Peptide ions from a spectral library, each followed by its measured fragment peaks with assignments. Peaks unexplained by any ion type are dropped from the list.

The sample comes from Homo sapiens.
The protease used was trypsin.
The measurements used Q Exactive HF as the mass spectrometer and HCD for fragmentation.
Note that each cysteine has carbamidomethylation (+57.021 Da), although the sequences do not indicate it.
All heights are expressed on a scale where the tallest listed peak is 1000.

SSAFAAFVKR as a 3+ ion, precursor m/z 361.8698
120.081 = 1000 F immonium
131.082 = 99 SA-CO internal
141.065 = 21 SA-H2O internal
143.081 = 21 AA internal
147.076 = 284 a2
157.061 = 100 b2-H2O
158.092 = 15 y1-NH3
159.076 = 39 SA internal
175.072 = 116 b2
175.119 = 258 y1
191.118 = 563 AF-CO internal
219.113 = 333 AF internal
228.098 = 56 b3-H2O
228.170 = 18 VK internal
275.179 = 95 y4^2
286.185 = 40 y2-NH3
288.134 = 15 SAF-H2O internal
290.149 = 157 AFA internal
303.213 = 90 y2
306.143 = 38 SAF internal
310.697 = 121 y5^2
318.182 = 13 AFV internal
346.216 = 164 y6^2
385.256 = 27 y3-NH3
402.282 = 163 y3
419.751 = 100 y7^2
455.268 = 21 y8^2
532.326 = 18 y4-NH3
549.350 = 316 y4
603.360 = 21 y5-NH3
620.387 = 473 y5
674.393 = 28 y6-NH3
691.424 = 575 y6
838.490 = 95 y7
Reliability: 0.99

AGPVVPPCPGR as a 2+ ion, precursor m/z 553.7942
129.067 = 16 b2
133.044 = 27 C(cam) immonium
158.093 = 15 y1-NH3
175.120 = 104 y1
208.110 = 18 b3-H2O
226.119 = 129 b3
254.151 = 66 GPV internal
293.643 = 16 y5^2
296.198 = 36 PVV internal
297.192 = 200 a4
325.187 = 148 b4
329.194 = 38 y3
342.169 = 126 y6^2
353.219 = 19 GPVV internal
355.146 = 16 PPC internal
396.262 = 88 a5
424.259 = 53 b5
489.226 = 17 y4
586.280 = 81 y5
666.299 = 68 y6-NH3
683.330 = 1000 y6
782.399 = 173 y7
Reliability: 0.99